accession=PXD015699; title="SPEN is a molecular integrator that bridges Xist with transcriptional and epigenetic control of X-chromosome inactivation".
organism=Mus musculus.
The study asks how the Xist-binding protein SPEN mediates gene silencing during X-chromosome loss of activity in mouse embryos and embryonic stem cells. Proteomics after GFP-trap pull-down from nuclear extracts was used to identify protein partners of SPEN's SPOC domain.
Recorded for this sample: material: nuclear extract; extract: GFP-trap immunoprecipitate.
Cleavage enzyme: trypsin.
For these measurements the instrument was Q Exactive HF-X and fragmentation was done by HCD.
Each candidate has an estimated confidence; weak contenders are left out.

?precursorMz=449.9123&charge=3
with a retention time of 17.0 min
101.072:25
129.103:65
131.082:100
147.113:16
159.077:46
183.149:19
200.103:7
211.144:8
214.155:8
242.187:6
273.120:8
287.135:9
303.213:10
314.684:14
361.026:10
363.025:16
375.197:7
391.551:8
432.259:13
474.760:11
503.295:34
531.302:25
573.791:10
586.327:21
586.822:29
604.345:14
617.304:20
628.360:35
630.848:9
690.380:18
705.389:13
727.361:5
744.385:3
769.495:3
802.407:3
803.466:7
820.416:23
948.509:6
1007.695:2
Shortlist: {"SAQLKDTTAERK": 0.99}
Calculated mass: 1346.7154 Da
Share of listed intensity explained: 72%
Backbone bonds with an ion: 11 of 11
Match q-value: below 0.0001
Protein match: Cytoskeleton-associated protein 2 (Ckap2, Q3V1H1)
Position in protein: 346-357
Precursor neutral mass: 1346.715 Da
Ion assignments: immonium Q 101.072 | y1-18 129.103 | a2 131.082 | y1 147.113 | b2 159.077 | int. AQ 200.103 | int. LK 242.187 | b3 287.135 | y2 303.213 | y3 432.259 | y8^2 474.760 | y4 503.295 | y9^2 531.302 | y5-18 586.327 | y10-17^2 586.822 | y5 604.345 | y11^2 630.848 | y6 705.389 | b7-17 727.361 | b7 744.385 | y7-18 802.407 | y7 820.416 | y8 948.509